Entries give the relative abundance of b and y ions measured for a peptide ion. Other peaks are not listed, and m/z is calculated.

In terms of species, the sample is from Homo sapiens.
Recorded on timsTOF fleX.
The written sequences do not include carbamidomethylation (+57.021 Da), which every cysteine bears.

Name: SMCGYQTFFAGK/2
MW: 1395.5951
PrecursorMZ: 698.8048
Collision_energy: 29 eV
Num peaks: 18
219.080 72 b2
275.171 47 y3
379.110 41 b3
422.240 49 y4
436.132 14 b4
569.308 44 y5
599.195 48 b5
670.356 26 y6
727.254 34 b6
798.414 99 y7
828.302 33 b7
961.478 31 y8
975.370 37 b8
1018.499 60 y9
1122.438 23 b9
1178.530 100 y10
1193.475 44 b10
1250.497 26 b11

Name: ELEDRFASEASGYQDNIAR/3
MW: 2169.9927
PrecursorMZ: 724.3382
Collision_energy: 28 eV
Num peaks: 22
473.283 40 y4
512.246 56 y9 2+
539.246 74 b9 2+
547.765 34 y10 2+
574.765 66 b10 2+
588.310 50 y5
618.281 45 b11 2+
646.791 81 b12 2+
716.369 48 y6
849.866 100 b15 2+
861.410 51 b7
879.432 32 y7
900.419 32 y16 2+
936.453 42 y8
948.442 28 b8
963.429 25 b17 2+
964.940 34 y17 2+
1021.482 32 y18 2+
1023.485 18 y9
1077.485 34 b9
1094.522 25 y10
1148.522 30 b10

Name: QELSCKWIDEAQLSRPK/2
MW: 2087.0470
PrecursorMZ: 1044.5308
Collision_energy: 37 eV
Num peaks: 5
600.383 86 y5
728.441 59 y6
928.521 86 y8
1043.548 42 y9
1045.514 100 b8

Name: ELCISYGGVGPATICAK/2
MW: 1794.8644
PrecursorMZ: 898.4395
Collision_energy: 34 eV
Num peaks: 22
378.181 64 y3
403.165 64 b3
491.265 54 y4
516.249 100 b4
592.312 59 y5
603.281 48 b5
663.349 56 y6
760.402 64 y7
766.344 60 b6
817.424 100 y8
823.365 64 b7
880.387 68 b8
916.492 44 y9
973.514 81 y10
979.455 69 b9
1030.535 78 y11
1036.477 81 b10
1193.598 54 y12
1204.567 25 b12
1280.630 62 y13
1305.614 74 b13
1393.714 20 y14

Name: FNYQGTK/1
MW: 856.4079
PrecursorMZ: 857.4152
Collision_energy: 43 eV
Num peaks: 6
262.119 100 b2
305.182 39 y3
553.241 43 b4
596.304 36 y5
710.347 69 y6
711.310 54 b6

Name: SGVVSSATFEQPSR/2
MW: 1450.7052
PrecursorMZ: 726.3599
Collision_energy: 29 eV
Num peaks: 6
359.204 100 y3
588.299 88 b7
616.305 62 y5
689.346 49 b8
864.421 84 y7
1109.522 65 y10

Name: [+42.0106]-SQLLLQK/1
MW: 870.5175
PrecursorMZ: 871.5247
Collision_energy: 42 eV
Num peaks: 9
258.108 71 b2
371.193 47 b3
388.255 100 y3
484.277 65 b4
501.340 81 y4
597.361 55 b5
614.424 39 y5
725.419 52 b6
742.482 60 y6

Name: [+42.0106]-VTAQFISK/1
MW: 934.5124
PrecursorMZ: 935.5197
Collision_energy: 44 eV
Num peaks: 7
314.171 54 b3
347.229 100 y3
589.298 82 b5
622.356 97 y5
693.393 69 y6
702.382 37 b6
789.414 30 b7

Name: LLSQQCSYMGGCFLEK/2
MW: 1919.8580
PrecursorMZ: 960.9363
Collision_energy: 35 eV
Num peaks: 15
227.175 65 b2
276.155 68 y2
442.266 100 b4
570.325 37 b5
696.339 22 y5
730.355 31 b6
753.360 16 y6
810.381 29 y7
817.387 48 b7
941.422 44 y8
980.451 38 b8
1104.485 34 y9
1111.491 29 b9
1351.548 29 y11
1479.607 50 y12

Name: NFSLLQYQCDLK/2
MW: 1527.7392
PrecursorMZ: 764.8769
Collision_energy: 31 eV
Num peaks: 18
262.119 48 b2
349.151 68 b3
375.224 39 y3
462.235 95 b4
535.254 100 y4
575.319 72 b5
663.313 94 y5
703.377 32 b6
826.376 57 y6
866.441 70 b7
954.435 70 y7
994.499 48 b8
1067.519 94 y8
1154.530 61 b9
1180.603 59 y9
1267.635 60 y10
1269.557 45 b10
1382.641 22 b11

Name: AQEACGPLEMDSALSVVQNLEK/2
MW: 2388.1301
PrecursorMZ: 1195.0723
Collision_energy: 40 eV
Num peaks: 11
503.282 95 y4
560.213 72 b5
617.235 83 b6
631.341 37 y5
730.409 72 y6
827.372 55 b8
829.478 69 y7
916.510 15 y8
956.414 18 b9
1087.455 100 b10
1360.551 15 b13